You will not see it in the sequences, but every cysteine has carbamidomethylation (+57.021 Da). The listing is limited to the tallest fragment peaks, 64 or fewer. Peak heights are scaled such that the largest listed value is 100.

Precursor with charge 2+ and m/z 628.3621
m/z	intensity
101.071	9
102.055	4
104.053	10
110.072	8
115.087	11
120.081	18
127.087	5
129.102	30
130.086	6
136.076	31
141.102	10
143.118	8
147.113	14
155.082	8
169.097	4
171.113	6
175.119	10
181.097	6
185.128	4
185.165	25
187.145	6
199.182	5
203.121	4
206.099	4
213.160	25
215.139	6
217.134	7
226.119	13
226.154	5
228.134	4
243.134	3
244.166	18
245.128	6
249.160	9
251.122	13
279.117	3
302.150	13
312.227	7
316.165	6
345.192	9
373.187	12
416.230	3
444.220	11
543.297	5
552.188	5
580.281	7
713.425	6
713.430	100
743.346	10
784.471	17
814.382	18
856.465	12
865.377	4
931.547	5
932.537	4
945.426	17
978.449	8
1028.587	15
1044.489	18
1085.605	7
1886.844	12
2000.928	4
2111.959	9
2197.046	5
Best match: VAGPFAPGVIATR
Posterior probability: 0.99
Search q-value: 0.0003
Species: Nematostella vectensis
Measured neutral mass: 1254.710 Da
Fragment annotation: 120.081 = imm F; 143.118 = a2; 171.113 = b2; 175.119 = y1; 226.119 = internal AGP; 228.134 = b3; 302.150 = internal GPF; 316.165 = internal PFA; 373.187 = internal AGPF; 543.297 = b6; 713.430 = y7; 784.471 = y8; 931.547 = y9; 1028.587 = y10; 1085.605 = y11

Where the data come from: The sample comes from Nematostella vectensis. For digestion, trypsin was used. The measurements were made on Q Exactive. Fragment peaks have been charge-reduced to 1+ wherever their charge could be determined.